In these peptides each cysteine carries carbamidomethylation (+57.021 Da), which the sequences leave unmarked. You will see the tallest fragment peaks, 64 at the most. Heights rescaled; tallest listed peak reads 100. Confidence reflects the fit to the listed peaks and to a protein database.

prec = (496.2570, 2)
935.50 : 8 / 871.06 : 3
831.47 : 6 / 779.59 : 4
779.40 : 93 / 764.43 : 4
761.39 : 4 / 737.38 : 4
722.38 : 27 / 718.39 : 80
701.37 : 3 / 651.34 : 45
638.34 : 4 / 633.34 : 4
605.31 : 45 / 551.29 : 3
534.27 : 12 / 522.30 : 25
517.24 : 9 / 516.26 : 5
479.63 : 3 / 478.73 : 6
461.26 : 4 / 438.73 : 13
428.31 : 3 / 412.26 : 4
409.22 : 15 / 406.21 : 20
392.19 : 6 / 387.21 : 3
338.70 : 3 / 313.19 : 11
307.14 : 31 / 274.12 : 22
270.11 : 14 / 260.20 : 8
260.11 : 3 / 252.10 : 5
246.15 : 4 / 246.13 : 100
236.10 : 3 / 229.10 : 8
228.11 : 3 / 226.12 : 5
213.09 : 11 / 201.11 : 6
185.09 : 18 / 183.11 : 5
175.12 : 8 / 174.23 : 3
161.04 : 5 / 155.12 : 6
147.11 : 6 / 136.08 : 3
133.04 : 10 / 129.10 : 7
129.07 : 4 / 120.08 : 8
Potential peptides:
#1 CILAQVCK 99%
PTMs: only the fixed ones; Formula: C41H74N12O12S2; Calculated mass: 990.4991 Da; Mass error: +0.4 ppm; Protein's organism: Rattus norvegicus; Measured neutral mass: 990.499 Da
Fragment ions:
| m/z | ion |
|---|---|
| 129.10 | y1-H2O |
| 133.04 | a1 |
| 147.11 | y1 |
| 246.13 | a2 |
| 260.11 | int. VC |
| 274.12 | b2 |
| 307.14 | y2 |
| 313.19 | int. LAQ |
| 387.21 | b3 |
| 406.21 | y3 |
| 516.26 | y4-H2O |
| 517.24 | y4-NH3 |
| 534.27 | y4 |
| 605.31 | y5 |
| 701.37 | y6-NH3 |
| 718.39 | y6 |
| 831.47 | y7 |
Likely interfering peptide: DPGAELYAR/2 at m/z 496.25, with y1 175.12, b2 213.09, b3 270.11, y3 409.22, y4 522.30, y5 651.34, y6 722.38, y7 779.40

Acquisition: Sample species: Rattus norvegicus. Digested with trypsin. Peptides were fragmented with HCD and the spectra were recorded on Orbitrap Exploris 480.